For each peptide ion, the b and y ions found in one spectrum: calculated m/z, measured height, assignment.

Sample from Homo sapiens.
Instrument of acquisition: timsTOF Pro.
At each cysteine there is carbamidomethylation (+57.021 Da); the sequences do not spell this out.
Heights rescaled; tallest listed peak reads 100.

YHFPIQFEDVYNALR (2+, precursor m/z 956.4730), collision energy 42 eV
301.130 100 b2
448.198 74 b3
545.251 80 b4
658.335 63 b5
735.415 47 y6
850.442 30 y7
979.484 87 y8

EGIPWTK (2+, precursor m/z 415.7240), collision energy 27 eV
248.160 43 y2
434.240 39 y3
531.293 100 y4
644.377 33 y5
701.398 43 y6

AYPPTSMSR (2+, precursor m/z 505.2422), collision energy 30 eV
235.108 100 b2
480.223 11 y4
581.271 57 y5
678.324 61 y6
775.377 52 y7

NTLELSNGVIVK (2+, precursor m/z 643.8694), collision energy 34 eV
329.182 45 b3
359.265 23 y3
458.225 52 b4
458.334 73 y4
515.355 45 y5
571.309 52 b5
629.398 57 y6
716.430 35 y7
772.384 44 b7
829.405 32 b8
829.514 100 y8
928.473 41 b9
958.557 82 y9
1071.641 96 y10
1172.688 38 y11